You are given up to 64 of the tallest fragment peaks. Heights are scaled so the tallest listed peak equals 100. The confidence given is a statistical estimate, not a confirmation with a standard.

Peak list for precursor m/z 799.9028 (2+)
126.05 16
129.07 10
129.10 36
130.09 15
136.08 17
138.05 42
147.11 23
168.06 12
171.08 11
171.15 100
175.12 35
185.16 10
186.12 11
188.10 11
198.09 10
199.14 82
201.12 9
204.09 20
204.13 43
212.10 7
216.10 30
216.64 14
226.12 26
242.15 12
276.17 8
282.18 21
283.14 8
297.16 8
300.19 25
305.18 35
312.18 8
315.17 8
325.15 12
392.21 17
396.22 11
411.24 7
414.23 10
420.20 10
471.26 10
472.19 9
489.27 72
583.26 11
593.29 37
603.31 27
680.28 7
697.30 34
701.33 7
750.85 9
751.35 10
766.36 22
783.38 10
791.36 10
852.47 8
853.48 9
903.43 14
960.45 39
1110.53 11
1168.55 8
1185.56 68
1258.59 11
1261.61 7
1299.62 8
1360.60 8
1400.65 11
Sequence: VVTNPQGHYNPSTGK
Conf.: very high
Modified residues: none
Elemental formula: C69H107N21O23
Precursor mass error: +3.9 ppm
Backbone bonds with an ion: 11 of 14
Fragment annotation:
129.10 → y1-H2O
130.09 → y1-NH3
136.08 → imm(Y)
147.11 → y1
171.15 → a2
186.12 → y2-H2O
188.10 → int(TN-CO)
198.09 → int(TN-H2O)
199.14 → b2
201.12 → int(VT)
204.13 → y2
212.10 → int(NP)
216.10 → int(TN)
226.12 → int(PQ)
282.18 → b3-H2O
283.14 → int(PQG)
297.16 → int(VTN-H2O)
300.19 → b3
305.18 → y3
315.17 → int(VTN)
392.21 → y4
396.22 → b4-H2O
414.23 → b4
420.20 → int(PQGH)
471.26 → y5-H2O
472.19 → int(GHYN)
489.27 → y5
583.26 → int(PQGHY)
593.29 → y11 2+
603.31 → y6
697.30 → int(PQGHYN)
903.43 → y8
960.45 → y9
1110.53 → b10
1168.55 → y11-NH3
1185.56 → y11
1400.65 → y13

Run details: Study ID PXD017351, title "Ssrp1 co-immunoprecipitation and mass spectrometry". Organism of origin: Mus musculus. The sample: strain: E14 embryonic stem cells; material: cells; treatment: control: 3HA tag only (empty pCAG-3HA); extract: anti-HA immunoprecipitation. Enzyme used for proteolysis: trypsin. Mass spectrometer: Q Exactive. Fragmentation method: HCD.